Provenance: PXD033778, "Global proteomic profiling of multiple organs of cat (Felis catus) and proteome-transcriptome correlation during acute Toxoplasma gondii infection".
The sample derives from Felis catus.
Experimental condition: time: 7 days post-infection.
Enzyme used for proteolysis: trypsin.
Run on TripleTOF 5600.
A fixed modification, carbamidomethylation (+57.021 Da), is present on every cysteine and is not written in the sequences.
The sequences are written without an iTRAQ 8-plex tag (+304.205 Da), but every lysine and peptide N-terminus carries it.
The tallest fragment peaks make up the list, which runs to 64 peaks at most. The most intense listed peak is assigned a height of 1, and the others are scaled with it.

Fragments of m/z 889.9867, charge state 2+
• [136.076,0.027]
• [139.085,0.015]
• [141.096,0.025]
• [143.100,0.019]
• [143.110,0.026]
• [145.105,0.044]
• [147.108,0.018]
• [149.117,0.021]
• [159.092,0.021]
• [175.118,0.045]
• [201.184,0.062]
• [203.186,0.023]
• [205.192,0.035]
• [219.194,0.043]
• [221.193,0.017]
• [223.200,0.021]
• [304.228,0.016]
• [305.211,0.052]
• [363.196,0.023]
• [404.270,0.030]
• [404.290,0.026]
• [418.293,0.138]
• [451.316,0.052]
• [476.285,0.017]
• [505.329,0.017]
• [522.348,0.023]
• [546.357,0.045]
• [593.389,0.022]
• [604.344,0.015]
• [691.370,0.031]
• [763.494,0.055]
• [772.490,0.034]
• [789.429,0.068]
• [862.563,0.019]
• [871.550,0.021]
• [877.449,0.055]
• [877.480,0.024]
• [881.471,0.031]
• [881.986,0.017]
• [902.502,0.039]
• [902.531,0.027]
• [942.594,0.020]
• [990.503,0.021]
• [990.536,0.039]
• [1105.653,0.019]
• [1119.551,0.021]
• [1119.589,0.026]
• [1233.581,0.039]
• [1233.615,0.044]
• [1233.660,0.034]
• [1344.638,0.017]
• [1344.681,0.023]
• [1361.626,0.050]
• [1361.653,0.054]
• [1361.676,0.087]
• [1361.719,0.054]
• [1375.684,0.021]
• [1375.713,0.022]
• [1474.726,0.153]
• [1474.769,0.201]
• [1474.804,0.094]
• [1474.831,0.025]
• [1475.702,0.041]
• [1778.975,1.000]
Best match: LQNEIWSQISTR
Assignment confidence: high, 99%
PTMs: only the fixed ones
Chemical formula: C71[13C]7H127N22[15N]O24
Calculated mass: 1777.9630 Da
Share of listed intensity explained: 51%
Cleavages seen: 10 of 11
Protein's organism: Felis catus
Measured neutral mass: 1777.959 Da
Fragment ions: 175.118 y1+; 363.196 y3+; 476.285 y4+; 604.344 y5+; 691.370 y6+; 877.449 y7+; 990.536 y8+; 1119.589 y9+; 1233.615 y10+; 1361.676 y11+; 418.293 b1+; 546.357 b2+; 789.429 b4+; 902.531 b5+; 1344.638 y11-NH3+; 881.471 precursor-NH3++; 1778.975 precursor+; 159.092 imm. W; 305.211 tag ion